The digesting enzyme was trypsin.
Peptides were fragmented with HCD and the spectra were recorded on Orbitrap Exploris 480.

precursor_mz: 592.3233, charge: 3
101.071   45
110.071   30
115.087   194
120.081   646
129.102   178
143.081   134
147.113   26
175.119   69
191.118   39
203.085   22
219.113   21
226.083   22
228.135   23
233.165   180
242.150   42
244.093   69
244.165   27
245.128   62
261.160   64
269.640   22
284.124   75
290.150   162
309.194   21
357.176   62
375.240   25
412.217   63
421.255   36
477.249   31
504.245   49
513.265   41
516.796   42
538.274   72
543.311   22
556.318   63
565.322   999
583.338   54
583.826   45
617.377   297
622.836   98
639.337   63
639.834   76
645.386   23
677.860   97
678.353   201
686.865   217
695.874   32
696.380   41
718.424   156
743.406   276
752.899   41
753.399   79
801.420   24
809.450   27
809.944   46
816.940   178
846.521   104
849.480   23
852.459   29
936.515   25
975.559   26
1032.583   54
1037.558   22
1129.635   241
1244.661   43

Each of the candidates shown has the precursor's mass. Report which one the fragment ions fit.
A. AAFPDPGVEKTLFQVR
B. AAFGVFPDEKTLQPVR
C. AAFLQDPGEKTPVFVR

C, peptide AAFLQDPGEKTPVFVR. In terms of matched b and y ions, the counts are 6 for A, 7 for B and 20 for C.

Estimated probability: 99%
Explained peaks: Imm-Q at 101.071 | a2 at 115.087 | Imm-F at 120.081 | b2 at 143.081 | y1 at 175.119 | int AF-CO at 191.118 | int AF at 219.113 | int FL-CO at 233.165 | int LQ at 242.150 | int QD at 244.093 | int FL at 261.160 | int PGE at 284.124 | b3 at 290.150 | y5^2+ at 309.194 | int LQD at 357.176 | int PGEK at 412.217 | y3 at 421.255 | int FLQD at 504.245 | int PGEKT at 513.265 | y9^2+ at 516.796 | y10-H2O^2+ at 556.318 | y10^2+ at 565.322 | y5 at 617.377 | y11^2+ at 622.836 | b13^2+ at 677.860 | y12-NH3^2+ at 678.353 | y12^2+ at 686.865 | y6 at 718.424 | y13^2+ at 743.406 | y14^2+ at 816.940 | y7 at 846.521 | y15^2+ at 852.459 | y8 at 975.559 | y9 at 1032.583 | y10 at 1129.635 | y11 at 1244.661